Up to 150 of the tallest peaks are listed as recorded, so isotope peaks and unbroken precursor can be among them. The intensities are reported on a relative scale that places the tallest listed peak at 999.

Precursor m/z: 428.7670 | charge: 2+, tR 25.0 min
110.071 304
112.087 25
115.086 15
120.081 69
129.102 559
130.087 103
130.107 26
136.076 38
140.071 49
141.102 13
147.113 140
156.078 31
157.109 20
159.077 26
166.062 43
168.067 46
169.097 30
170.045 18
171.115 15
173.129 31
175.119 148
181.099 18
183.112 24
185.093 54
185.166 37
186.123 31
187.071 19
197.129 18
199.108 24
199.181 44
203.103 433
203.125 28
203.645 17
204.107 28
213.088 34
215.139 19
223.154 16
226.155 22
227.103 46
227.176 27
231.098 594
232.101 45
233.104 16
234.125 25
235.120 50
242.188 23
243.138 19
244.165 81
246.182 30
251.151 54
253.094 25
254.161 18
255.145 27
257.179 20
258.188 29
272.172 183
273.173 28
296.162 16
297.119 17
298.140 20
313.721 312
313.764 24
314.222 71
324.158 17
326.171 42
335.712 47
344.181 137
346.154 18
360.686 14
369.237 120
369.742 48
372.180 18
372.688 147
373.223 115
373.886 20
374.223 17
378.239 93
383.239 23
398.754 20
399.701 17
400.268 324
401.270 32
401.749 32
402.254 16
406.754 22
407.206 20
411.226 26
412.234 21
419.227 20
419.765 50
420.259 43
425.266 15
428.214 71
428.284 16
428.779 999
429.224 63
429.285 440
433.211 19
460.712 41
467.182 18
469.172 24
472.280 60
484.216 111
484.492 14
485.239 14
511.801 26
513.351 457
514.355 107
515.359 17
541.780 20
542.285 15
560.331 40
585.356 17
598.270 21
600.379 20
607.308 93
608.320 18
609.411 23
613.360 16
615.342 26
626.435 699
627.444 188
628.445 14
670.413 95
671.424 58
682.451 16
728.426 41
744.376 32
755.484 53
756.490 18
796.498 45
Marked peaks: imm(R-NH3) = 112.09, y1-H2O = 157.11, y1 = 175.12, internal LL-CO = 199.18, a2 = 203.10, a2 isotope = 204.11, b2-H2O = 213.09, internal KP = 226.16, internal LL = 227.18, b2 = 231.10, b2 isotope = 232.10, b2 2nd isotope = 233.10, internal LK = 242.19, y2-H2O = 254.16, y2-NH3 = 255.15, y4 2+ = 257.18, y2 = 272.17, y2 isotope = 273.17, y5 2+ = 313.72, y5 2+ isotope = 314.22, b3-H2O = 326.17, b3 = 344.18, y6-H2O 2+ = 369.24, y6-H2O 2+ isotope = 369.74, y6 2+ = 378.24, y3-NH3 = 383.24, y3 = 400.27, y3 isotope = 401.27, prec-H2O 2+ = 419.77, y4 = 513.35, y4 isotope = 514.36, y4 2nd isotope = 515.36, b5 = 585.36, y5-NH3 = 609.41, y5 = 626.44, y5 isotope = 627.44, y5 2nd isotope = 628.45, y6 = 755.48, y6 isotope = 756.49
Top hit: TELLKPR
Confidence in the match: 99%
Chemical formula: C38H69N11O11; Calculated mass: 855.5178 Da; Mass error: +1.9 ppm; Share of listed intensity explained: 46%; Bonds covered: 6 of 6; Order not fixed by the main ion series: none

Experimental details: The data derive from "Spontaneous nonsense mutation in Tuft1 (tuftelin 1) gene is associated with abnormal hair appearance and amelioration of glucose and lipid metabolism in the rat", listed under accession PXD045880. Sample from Rattus norvegicus. Experimental condition: strain: BXH6 recombinant inbred; material: liver; genotype: Tuft1 nonsense mutant. Proteolysis was carried out with trypsin. Spectra were recorded on Orbitrap Exploris 480 using HCD fragmentation.